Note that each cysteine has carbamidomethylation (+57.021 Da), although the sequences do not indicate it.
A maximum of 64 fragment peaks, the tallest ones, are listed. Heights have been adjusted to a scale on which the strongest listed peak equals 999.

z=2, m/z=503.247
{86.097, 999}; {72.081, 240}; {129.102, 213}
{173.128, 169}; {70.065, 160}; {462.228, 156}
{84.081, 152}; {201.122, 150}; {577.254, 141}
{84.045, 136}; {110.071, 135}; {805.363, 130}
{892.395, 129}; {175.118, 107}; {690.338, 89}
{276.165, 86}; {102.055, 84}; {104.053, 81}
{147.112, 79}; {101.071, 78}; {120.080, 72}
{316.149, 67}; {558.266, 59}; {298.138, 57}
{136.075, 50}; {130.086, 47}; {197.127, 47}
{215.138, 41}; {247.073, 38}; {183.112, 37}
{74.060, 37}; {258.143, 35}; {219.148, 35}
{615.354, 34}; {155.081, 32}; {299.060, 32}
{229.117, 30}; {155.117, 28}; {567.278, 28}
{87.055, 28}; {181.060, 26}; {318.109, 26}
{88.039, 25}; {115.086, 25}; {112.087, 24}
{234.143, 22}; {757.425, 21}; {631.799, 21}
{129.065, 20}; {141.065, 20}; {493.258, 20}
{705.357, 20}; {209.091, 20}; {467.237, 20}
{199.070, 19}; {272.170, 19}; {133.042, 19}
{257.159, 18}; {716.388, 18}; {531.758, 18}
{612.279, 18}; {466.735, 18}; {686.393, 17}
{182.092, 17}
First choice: LSDLDGETR
Conf.: confident
Modified residues: none
Formula: C40H68N12O18
Theoretical neutral mass: 1004.4775 Da
Intensity explained: 55%
Measured neutral mass: 1004.479 Da
Stretches of unproven order: G6-E7
Ions assigned: 74.060 = Imm-T; 84.045 = Imm-E-H2O; 86.097 = Imm-L/I; 88.039 = Imm-D; 102.055 = Imm-E; 112.087 = Imm-R-NH3; 173.128 = a2; 175.118 = y1; 183.112 = b2-H2O; 201.122 = b2; 229.117 = internal DL; 276.165 = y2; 298.138 = b3-H2O; 316.149 = b3; 462.228 = y4; 577.254 = y5; 690.338 = y6; 805.363 = y7; 892.395 = y8

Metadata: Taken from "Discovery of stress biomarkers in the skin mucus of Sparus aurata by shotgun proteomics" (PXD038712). Taxon: Sparus aurata. The sample: material: skin mucus; treatment: repeated net-handling. The digesting enzyme was trypsin. The instrument used was Q Exactive.